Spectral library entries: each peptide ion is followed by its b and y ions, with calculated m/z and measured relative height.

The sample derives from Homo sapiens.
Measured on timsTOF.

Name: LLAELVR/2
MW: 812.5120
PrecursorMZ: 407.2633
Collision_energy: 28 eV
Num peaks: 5
274.187 22 y2
387.271 31 y3
516.314 20 y4
587.351 100 y5
700.435 18 y6

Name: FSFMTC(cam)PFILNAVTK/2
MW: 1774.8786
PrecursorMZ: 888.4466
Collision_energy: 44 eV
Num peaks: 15
347.229 52 y3
382.176 93 b3
418.266 48 y4
513.217 31 b4
532.309 39 y5
614.264 48 b5
645.393 100 y6
758.477 39 y7
774.295 80 b6
905.545 37 y8
1002.598 79 y9
1018.416 45 b8
1162.629 37 y10
1263.677 62 y11
1394.717 7 y12

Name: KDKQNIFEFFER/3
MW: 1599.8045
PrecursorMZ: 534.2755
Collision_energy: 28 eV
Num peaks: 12
299.653 55 y4^2+
304.162 56 y2
364.208 62 b6^2+
451.230 100 y3
598.298 62 y4
615.301 34 y9^2+
679.349 72 y10^2+
727.341 57 y5
727.410 36 b6
874.409 20 y6
874.478 34 b7
1101.536 31 y8

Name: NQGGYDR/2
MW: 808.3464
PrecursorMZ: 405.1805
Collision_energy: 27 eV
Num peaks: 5
290.146 70 y2
453.209 51 y3
510.231 90 y4
567.252 100 y5
695.311 15 y6

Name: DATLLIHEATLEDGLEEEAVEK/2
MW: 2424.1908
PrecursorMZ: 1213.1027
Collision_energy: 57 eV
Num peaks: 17
375.224 83 y3
401.203 8 b4
446.261 63 y4
514.287 56 b5
575.304 44 y5
627.371 42 b6
764.430 69 b7
833.389 10 y7
893.473 10 b8
946.473 37 y8
964.510 100 b9
1003.494 31 y9
1065.557 9 b10
1307.684 20 b12
1360.648 34 y12
1461.696 8 y13
1592.817 18 b15

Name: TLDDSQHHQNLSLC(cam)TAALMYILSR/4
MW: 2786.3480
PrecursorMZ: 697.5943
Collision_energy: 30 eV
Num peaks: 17
375.235 48 y3
488.319 42 y4
588.755 64 b10^2+
645.297 46 b11^2+
651.382 32 y5
688.813 76 b12^2+
745.355 58 b13^2+
782.423 18 y6
825.370 21 b14^2+
875.894 38 b15^2+
895.507 45 y7
911.413 53 b16^2+
946.931 100 b17^2+
966.544 14 y8
1003.473 48 b18^2+
1037.581 32 y9
1150.525 33 b20^2+

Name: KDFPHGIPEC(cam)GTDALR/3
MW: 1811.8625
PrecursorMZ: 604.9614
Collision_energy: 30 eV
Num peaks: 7
474.267 48 y4
509.735 100 y9^2+
632.336 24 y6
711.843 10 y13^2+
795.415 29 b7
921.409 36 y8
1018.462 33 y9

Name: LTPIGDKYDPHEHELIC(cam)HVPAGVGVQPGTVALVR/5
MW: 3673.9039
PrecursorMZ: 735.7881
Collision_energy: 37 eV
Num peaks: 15
274.187 34 y2
387.271 19 y3
406.753 46 y8^2+
458.309 49 y4
557.377 100 y5
658.425 39 y6
715.446 22 y7
752.365 55 b13^2+
812.499 59 y8
873.428 32 b15^2+
888.483 28 b8
1003.509 23 b9
1078.515 51 b18^2+
1176.576 15 b20^2+
1212.094 32 b21^2+

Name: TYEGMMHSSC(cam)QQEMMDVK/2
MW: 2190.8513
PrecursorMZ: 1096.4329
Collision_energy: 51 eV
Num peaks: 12
451.182 76 b4
582.223 58 b5
623.289 28 y5
713.263 75 b6
752.332 40 y6
850.322 70 b7
880.390 74 y7
937.354 16 b8
1008.449 100 y8
1024.386 76 b9
1342.544 36 y11
1569.577 42 b13

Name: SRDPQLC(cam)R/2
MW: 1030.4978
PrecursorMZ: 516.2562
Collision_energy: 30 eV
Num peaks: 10
335.150 36 y2
359.167 51 b3
448.234 64 y3
456.220 50 b4
576.292 53 y4
584.279 51 b5
673.345 100 y5
697.363 35 b6
788.372 65 y6
857.393 40 b7

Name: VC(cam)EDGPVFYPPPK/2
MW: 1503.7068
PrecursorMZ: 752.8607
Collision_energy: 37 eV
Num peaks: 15
244.166 85 y2
260.106 74 b2
341.218 56 y3
438.271 100 y4
504.176 29 b4
561.197 87 b5
601.334 28 y5
748.403 38 y6
757.319 55 b7
904.387 38 b8
944.524 58 y8
1001.545 32 y9
1067.450 44 b9
1116.572 14 y10
1245.615 40 y11